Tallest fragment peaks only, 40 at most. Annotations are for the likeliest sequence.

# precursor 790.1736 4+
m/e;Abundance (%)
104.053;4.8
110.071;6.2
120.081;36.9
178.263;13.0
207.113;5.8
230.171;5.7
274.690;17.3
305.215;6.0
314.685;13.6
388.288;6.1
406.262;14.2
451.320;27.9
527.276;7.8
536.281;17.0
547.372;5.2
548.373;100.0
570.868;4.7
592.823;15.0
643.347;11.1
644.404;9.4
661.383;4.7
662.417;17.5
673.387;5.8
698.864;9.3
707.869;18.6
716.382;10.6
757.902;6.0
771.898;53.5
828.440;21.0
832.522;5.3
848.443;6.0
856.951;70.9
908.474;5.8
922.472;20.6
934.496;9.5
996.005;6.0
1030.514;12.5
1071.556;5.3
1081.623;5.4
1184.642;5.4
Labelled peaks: Imm-M at 104.053; Imm-H at 110.071; Imm-F at 120.081; y(2)++ at 274.690; tag ion at 305.215; b(1)+ at 406.262; y(1)+ at 451.320; b(7)-H2O++ at 527.276; b(7)++ at 536.281; y(2)+ at 548.373; b(8)++ at 592.823; b(9)++ at 643.347; y(3)-H2O+ at 644.404; b(4)+ at 661.383; y(3)+ at 662.417; b(10)-H2O++ at 698.864; b(10)++ at 707.869; b(11)++ at 771.898; b(12)++ at 828.440; y(5)+ at 832.522; b(13)-NH3++ at 848.443; b(13)++ at 856.951; b(14)++ at 922.472; b(6)+ at 934.496; b(15)++ at 996.005; b(16)-H2O++ at 1030.514; b(7)+ at 1071.556; b(8)+ at 1184.642
Likeliest peptide: [TMTpro]-TPGTWSHITEQIGMFSFTGLNPK[TMTpro] - confident, 99%
Chemical formula: C132[13C]14H223N31[15N]4O40S
Precursor error: +2.8 ppm
Bond coverage: 16 of 22
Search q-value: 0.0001
Species: Mus musculus
Residues whose order the peaks leave open: P2-T4, W5-S6, S16-T18, G19-L20

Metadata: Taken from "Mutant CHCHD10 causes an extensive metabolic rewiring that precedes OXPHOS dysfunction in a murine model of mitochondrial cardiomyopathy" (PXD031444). This one is from Mus musculus. Sample details: material: heart. Enzymatic digestion was performed using trypsin. Mass spectrometer: Orbitrap Fusion Lumos. Fragmentation method: HCD.